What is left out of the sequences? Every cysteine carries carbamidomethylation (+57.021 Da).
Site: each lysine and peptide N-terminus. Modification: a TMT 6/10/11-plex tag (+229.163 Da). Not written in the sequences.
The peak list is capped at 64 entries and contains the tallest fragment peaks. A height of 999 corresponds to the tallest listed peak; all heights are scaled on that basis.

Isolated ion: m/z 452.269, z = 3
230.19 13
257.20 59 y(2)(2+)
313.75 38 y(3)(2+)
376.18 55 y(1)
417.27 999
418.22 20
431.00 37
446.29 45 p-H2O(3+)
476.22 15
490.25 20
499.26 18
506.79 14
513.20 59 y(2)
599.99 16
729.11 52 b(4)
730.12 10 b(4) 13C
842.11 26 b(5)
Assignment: LPCELHK
Certainty: secure
Modified residues: only the fixed ones
Explained intensity: 23%
Backbone bonds with an ion: 3 of 6
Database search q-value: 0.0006
From protein: PH and SEC7 domain-containing protein 2 (Psd2, Q6P1I6)
Position in protein: 6-12
Organism: Mus musculus
Measured neutral mass: 1353.785 Da

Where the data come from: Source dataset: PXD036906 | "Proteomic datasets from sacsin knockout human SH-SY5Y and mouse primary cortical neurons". Sample origin: Mus musculus. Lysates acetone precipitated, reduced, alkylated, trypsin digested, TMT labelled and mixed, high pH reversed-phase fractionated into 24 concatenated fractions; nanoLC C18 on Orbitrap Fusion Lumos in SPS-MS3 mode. The enzyme used for digestion was trypsin. Fragmentation type: CID. Low-resolution MS/MS; allow 0.5 m/z on fragment masses.